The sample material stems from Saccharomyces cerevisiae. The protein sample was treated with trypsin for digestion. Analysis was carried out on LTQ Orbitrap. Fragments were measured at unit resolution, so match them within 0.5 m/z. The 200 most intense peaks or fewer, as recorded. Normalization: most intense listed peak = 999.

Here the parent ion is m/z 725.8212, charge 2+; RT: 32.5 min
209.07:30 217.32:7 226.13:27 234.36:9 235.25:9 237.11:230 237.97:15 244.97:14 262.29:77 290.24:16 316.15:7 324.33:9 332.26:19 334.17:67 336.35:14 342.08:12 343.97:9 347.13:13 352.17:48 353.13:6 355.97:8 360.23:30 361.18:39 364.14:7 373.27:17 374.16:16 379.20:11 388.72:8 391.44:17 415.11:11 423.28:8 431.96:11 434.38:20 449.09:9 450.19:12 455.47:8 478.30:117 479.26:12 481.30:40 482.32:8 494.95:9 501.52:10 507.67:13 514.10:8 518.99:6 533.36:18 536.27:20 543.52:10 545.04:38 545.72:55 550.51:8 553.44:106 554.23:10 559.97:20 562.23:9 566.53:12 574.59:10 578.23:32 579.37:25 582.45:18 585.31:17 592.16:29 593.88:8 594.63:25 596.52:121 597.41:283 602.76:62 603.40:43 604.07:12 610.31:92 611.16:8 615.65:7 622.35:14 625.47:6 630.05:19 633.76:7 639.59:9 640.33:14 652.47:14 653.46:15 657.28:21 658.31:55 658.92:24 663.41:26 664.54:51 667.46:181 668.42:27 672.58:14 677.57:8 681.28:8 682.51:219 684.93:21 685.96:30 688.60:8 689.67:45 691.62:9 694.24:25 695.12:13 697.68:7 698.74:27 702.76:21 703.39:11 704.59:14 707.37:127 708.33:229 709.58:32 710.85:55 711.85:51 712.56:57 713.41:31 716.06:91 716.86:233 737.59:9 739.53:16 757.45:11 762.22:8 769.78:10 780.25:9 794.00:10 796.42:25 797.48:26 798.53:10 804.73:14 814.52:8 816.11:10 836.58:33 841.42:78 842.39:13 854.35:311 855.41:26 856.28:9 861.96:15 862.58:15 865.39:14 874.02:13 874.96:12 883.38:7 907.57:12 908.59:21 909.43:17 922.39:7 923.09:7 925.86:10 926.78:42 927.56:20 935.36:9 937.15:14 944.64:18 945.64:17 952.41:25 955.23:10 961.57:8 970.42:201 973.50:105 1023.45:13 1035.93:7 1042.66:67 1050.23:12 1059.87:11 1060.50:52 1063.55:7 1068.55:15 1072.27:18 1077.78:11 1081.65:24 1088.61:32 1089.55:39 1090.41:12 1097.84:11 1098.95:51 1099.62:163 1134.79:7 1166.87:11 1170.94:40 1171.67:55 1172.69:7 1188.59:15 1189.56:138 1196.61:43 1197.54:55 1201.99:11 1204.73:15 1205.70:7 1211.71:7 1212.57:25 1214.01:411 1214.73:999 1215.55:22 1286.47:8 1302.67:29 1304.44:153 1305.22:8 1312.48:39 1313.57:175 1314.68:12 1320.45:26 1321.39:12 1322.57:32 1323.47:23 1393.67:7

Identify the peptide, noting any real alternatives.
* HVDEEEDLSEDK[+6.0201], probability 0.99

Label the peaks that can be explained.
ion	m/z
a2	209.07
b2	237.11
b3-H2O	334.17
b3	352.17
b3 isotope	353.13
b4	481.30
b4 isotope	482.32
y5	597.41
b5	610.31
b5 isotope	611.16
y11++	657.28
prec-H2O++	716.86
y7	841.42
y7 isotope	842.39
b7	854.35
b7 isotope	855.41
y8-H2O	952.41
y8	970.42
y9	1099.62
y10-H2O	1196.61
y10-NH3	1197.54
y10	1214.73
y10 isotope	1215.55
y11	1313.57
y11 isotope	1314.68

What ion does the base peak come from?
m/z 1214.73: y10, the last 10 residues (DEEEDLSEDK), charge 1+.

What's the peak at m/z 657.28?
Peak m/z 657.28 -> y11++: the last 11 residues (VDEEEDLSEDK), charge 2+.

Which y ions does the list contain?
y5, y7, y8, y9, y10 and y11.